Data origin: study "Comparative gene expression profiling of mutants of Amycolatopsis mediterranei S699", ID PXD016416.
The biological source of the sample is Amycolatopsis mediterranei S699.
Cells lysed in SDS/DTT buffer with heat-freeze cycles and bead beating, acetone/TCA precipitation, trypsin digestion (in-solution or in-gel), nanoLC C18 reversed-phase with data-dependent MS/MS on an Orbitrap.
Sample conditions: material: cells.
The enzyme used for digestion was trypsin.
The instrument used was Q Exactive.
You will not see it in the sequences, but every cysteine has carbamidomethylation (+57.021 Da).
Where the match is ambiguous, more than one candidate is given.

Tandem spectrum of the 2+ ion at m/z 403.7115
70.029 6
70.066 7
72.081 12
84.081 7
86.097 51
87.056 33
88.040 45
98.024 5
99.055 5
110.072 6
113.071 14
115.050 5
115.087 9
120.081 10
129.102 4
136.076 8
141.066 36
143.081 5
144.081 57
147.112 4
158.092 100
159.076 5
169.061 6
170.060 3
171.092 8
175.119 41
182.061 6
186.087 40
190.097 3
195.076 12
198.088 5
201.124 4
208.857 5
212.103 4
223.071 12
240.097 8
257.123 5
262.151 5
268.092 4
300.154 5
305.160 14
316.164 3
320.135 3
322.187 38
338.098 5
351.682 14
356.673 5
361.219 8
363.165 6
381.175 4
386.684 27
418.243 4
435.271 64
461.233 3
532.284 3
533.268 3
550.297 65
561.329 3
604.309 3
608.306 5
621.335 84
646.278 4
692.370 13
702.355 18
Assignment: NAADLFR - 99%
Molecular formula: C35H55N11O11 | Calculated mass: 805.4083 Da | Explained intensity: 64% | Bonds covered: 6 of 6 | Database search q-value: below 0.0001 | Protein's organism: Amycolatopsis mediterranei | Observed mass: 805.408 Da | Stretches of unproven order: none
Fragment annotation: 86.097 is imm(L/I), 87.056 is a1, 88.040 is imm(D), 115.087 is AA-CO internal, 120.081 is imm(F), 143.081 is AA internal, 158.092 is a2, 169.061 is b2-NH3, 175.119 is y1, 186.087 is b2, 240.097 is b3-NH3, 257.123 is b3, 300.154 is ADL internal, 305.160 is y2-NH3, 322.187 is y2, 418.243 is y3-NH3, 435.271 is y3, 532.284 is y4-H2O, 533.268 is y4-NH3, 550.297 is y4, 604.309 is y5-NH3, 621.335 is y5, 692.370 is y6